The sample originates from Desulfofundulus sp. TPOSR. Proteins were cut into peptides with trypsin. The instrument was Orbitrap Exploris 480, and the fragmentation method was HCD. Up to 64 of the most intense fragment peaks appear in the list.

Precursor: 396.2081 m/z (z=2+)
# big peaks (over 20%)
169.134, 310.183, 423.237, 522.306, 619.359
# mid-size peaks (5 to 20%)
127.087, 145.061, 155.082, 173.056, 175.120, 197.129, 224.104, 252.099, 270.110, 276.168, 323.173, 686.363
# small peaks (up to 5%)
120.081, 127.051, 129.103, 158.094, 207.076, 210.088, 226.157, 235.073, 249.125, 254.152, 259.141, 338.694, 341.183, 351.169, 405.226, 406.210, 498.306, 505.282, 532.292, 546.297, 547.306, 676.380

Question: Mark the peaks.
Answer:
120.08: F immonium
127.09: int GP-CO
145.06: a2
155.08: int GP
158.09: y1-NH3
169.13: int PV-CO
173.06: b2
175.12: y1
197.13: int PV
249.13: int FT
252.10: b3-H2O
254.15: int GPV
259.14: y2-NH3
270.11: b3
276.17: y2
310.18: y5++
338.69: y6++
351.17: b4-H2O
405.23: y3-H2O
406.21: y3-NH3
423.24: y3
505.28: y4-NH3
522.31: y4
619.36: y5
676.38: y6

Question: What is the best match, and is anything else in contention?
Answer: DGPVFTR (firm, 99%)